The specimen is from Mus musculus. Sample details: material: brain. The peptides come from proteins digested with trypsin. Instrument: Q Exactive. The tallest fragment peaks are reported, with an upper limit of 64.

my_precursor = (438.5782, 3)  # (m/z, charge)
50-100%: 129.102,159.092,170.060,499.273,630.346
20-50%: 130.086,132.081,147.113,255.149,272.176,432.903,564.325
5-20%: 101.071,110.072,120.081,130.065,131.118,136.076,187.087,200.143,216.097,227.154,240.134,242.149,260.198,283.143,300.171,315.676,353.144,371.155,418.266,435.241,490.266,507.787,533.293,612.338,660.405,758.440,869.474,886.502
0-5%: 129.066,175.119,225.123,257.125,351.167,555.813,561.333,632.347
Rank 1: WLQQKPDGTIK [99%]
Modifications: none
Error: -0.9 ppm
Share of listed intensity explained: 66%
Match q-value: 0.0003
Measured neutral mass: 1312.713 Da
Peak assignments: {"imm. W": 159.09, "y1-H2O": 129.10, "y6": 630.35, "y9-NH3²⁺": 499.27, "a2": 272.18, "y1": 147.11, "y10²⁺": 564.33, "precursor-NH3³⁺": 432.90, "y1-NH3": 130.09, "internal LQ": 242.15, "y7": 758.44, "y4": 418.27, "imm. Q": 101.07, "y6²⁺": 315.68, "y8-NH3²⁺": 435.24, "y8-NH3": 869.47, "y8": 886.50, "b2": 300.17, "internal PDGT": 371.16, "y6-H2O": 612.34, "y2": 260.20, "y5": 533.29, "y9²⁺": 507.79, "internal QQ": 257.13, "y10-NH3²⁺": 555.81}